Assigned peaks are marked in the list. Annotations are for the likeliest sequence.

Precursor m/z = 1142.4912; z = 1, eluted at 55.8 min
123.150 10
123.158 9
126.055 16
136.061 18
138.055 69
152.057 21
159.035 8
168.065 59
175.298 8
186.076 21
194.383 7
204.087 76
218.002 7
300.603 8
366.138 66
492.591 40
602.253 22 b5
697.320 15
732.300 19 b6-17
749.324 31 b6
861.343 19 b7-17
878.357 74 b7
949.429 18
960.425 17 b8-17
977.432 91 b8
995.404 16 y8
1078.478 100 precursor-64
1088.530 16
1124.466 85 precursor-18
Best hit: FPDQNFEVM[Oxidation] (near certain, 99%)
Calculated mass: 1141.4750 Da
Precursor error: +7.8 ppm
Matched intensity: 49%
Backbone bonds with an ion: 5 of 8
Taxon: Homo sapiens
Residues whose order the peaks leave open: P2-N5

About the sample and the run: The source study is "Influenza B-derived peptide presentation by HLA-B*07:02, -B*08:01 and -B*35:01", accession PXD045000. Sample origin: Homo sapiens. The sample: strain: C1R.B*35:01; material: B-lymphoblastoid cells; genotype: transfected with HLA-B*35:01; treatment: uninfected; extract: HLA class I peptides immunopurified with W6/32 antibody; fraction: pool 5. Note that the peptides were measured with no protease digestion. Tandem mass spectra were obtained on Q Exactive.